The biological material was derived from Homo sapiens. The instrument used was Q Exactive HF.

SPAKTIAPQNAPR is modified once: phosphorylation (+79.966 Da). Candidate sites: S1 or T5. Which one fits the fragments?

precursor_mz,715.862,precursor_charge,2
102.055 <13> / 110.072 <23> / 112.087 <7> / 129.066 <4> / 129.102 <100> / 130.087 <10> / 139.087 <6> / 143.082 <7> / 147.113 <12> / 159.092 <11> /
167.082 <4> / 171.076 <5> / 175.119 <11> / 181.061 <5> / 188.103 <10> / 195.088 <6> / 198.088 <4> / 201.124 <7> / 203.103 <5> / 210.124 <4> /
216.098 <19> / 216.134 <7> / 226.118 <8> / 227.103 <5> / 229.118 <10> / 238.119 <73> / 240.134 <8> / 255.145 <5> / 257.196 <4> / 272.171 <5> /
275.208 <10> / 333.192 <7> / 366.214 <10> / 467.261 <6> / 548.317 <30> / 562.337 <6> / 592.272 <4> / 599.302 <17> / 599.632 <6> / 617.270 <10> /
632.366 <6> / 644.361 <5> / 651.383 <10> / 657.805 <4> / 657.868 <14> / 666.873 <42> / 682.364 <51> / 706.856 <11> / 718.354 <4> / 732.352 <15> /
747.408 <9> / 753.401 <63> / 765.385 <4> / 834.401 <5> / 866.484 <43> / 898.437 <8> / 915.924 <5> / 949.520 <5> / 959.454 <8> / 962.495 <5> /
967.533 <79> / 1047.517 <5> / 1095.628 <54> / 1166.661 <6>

The assignment to S1 agrees with y(10)++ at 548.317, y(9) at 967.533 and y(10) at 1095.628, while the assignment to T5 does not. The modification is located at S1, i.e. S(ph)PAKTIAPQNAPR.

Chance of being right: 99%
Annotated peaks:
- 112.087: imm(R-NH3)
- 167.082: b(2)-H3PO4
- 175.119: y(1)
- 226.118: internal-PQ
- 238.119: b(3)-H3PO4
- 255.145: y(2)-NH3
- 272.171: y(2)
- 366.214: b(4)-H3PO4
- 467.261: b(5)-H3PO4
- 548.317: y(10)++
- 632.366: y(12)++
- 651.383: b(7)-H3PO4
- 666.873: prec-H3PO4++
- 682.364: y(6)
- 706.856: prec-H2O++
- 753.401: y(7)
- 866.484: y(8)
- 949.520: y(9)-H2O
- 967.533: y(9)
- 1095.628: y(10)
- 1166.661: y(11)